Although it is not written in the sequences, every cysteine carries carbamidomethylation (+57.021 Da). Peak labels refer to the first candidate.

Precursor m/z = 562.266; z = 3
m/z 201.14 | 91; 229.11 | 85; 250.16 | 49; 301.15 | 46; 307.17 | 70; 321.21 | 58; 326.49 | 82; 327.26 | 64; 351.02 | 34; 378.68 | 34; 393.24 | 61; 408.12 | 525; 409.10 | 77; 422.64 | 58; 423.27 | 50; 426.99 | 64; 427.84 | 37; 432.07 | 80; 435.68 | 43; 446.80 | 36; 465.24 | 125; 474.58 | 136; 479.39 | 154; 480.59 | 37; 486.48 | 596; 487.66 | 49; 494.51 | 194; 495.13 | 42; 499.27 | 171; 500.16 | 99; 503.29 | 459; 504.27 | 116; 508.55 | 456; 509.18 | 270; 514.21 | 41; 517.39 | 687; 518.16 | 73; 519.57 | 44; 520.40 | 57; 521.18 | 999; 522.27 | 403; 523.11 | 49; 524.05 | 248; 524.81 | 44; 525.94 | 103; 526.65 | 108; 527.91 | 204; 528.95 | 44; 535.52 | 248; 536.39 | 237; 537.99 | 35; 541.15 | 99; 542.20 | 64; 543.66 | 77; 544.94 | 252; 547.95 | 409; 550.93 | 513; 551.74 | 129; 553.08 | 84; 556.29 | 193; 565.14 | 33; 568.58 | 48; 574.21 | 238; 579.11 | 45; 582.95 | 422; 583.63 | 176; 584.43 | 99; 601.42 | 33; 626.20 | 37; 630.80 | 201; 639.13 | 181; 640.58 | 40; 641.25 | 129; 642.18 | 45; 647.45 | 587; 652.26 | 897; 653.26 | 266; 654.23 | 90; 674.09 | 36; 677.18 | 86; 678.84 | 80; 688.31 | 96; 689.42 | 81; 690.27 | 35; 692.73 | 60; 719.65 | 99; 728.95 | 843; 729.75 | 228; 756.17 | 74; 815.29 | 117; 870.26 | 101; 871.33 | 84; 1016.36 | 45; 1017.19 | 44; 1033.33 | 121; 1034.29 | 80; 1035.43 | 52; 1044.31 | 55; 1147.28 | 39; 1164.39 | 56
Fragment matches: b2 at 301.15, b6++ at 378.68, y3 at 408.12, y3 isotope at 409.10, b7++ at 435.68, y7++ at 465.24, b8++ at 517.39, y4 at 521.18, y4 isotope at 522.27, precursor-H2O+++ at 556.29, y9++ at 579.11, b9++ at 582.95, b10++ at 639.13, b5 at 641.25, b5 isotope at 642.18, y5 at 652.26, y5 isotope at 653.26, y11++ at 692.73, b11++ at 719.65, b6 at 756.17, y6 at 815.29, b7 at 870.26, b8 at 1033.33, b8 isotope at 1034.29, y8 at 1044.31, b9 at 1164.39
Peptide: YHNIIDNYMICTK, 99%
Molecular formula: C74H113N19O22S2
Calculated mass: 1683.7749 Da
Share of listed intensity explained: 37%
Backbone bonds with an ion: 9 of 12
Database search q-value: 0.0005
Precursor neutral mass: 1683.776 Da

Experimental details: The sample was sourced from Pieris rapae rapae. Recorded for this sample: health: wild-caught adult male. The enzyme used for digestion was trypsin. Acquisition details: instrument Orbitrap Fusion Lumos, fragmentation CID. Expect fragment mass errors of up to 0.5 m/z.